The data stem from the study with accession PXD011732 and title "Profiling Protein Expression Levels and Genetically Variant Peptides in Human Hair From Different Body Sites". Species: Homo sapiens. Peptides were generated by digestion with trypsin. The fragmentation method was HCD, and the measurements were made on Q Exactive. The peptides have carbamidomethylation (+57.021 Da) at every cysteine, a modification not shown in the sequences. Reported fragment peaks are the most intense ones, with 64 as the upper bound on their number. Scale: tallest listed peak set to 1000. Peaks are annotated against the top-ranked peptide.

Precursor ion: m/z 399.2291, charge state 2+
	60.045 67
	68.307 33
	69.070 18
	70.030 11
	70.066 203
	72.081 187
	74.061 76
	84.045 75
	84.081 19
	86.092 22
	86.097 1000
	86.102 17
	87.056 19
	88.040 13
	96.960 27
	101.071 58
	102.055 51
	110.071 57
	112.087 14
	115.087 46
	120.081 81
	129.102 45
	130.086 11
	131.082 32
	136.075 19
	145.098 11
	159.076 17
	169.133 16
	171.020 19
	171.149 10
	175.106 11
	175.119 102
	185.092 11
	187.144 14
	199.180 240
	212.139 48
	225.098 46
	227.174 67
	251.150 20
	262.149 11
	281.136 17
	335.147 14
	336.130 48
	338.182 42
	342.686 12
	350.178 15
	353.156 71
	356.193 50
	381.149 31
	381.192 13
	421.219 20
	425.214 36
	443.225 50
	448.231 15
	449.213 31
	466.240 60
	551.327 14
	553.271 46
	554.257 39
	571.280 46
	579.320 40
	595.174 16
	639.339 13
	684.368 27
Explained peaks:
- y3, 356.193
- y4, 443.225
- y5, 571.280
- y6, 684.368
- y6^2, 342.686
- b2, 227.174
- b5, 579.320
- y1-H2O, 88.040
- y3-H2O, 338.182
- y4-H2O, 425.214
- y5-H2O, 553.271
- y5-NH3, 554.257
- a2, 199.180
- a5, 551.327
- int. SH, 225.098
- int. HI, 251.150
- int. QSH-H2O, 335.147
- int. QSH, 353.156
- int. LQSH, 466.240
- imm. S, 60.045
- imm. Q-NH3, 84.045
- imm. L/I, 86.097
- imm. Q, 101.071
- imm. H, 110.071
Plausible peptides:
- ILQSHIS (confidence 50%)
- LLQSHIS (confidence 50%)
Observed mass: 796.444 Da